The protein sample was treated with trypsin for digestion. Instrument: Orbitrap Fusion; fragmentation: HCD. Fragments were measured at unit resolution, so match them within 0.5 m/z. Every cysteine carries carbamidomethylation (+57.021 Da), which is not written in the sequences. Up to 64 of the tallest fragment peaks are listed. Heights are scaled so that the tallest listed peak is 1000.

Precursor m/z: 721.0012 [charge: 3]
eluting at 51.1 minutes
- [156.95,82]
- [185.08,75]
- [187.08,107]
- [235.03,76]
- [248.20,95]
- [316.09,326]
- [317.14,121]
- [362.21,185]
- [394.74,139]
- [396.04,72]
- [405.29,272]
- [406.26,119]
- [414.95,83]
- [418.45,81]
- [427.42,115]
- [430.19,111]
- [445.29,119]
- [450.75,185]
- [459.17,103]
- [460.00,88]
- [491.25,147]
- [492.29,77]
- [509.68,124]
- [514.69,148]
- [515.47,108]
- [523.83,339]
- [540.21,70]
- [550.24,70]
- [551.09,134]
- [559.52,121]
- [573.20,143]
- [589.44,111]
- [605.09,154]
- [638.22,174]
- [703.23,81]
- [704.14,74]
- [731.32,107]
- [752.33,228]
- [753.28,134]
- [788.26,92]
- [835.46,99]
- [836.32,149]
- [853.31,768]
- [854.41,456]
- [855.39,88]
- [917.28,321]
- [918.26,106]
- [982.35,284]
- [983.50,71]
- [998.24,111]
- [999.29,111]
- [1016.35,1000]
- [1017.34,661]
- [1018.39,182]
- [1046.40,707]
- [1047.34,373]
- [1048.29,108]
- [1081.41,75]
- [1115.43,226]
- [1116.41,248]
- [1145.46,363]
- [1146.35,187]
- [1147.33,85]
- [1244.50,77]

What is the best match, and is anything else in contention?
1. ALRM[+15.9949]ENGEEVYTNFENTK | 99%

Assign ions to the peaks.
248.20 [y2] | 362.21 [y3] | 491.25 [y4] | 638.22 [y5] | 752.33 [y6] | 853.31 [y7] | 427.42 [y7++] | 1016.35 [y8] | 1115.43 [y9] | 1244.50 [y10] | 185.08 [b2] | 731.32 [b6] | 788.26 [b7] | 394.74 [b7++] | 917.28 [b8] | 459.17 [b8++] | 1046.40 [b9] | 523.83 [b9++] | 1145.46 [b10] | 573.20 [b10++] | 514.69 [b9-H2O++] | 703.23 [a6] | 836.32 [y7-NH3 or b14++] | 753.28 [y6 isotope] | 854.41 [y7 isotope] | 918.26 [b8 isotope] | 1017.34 [y8 isotope] | 1047.34 [b9 isotope] | 1146.35 [b10 isotope]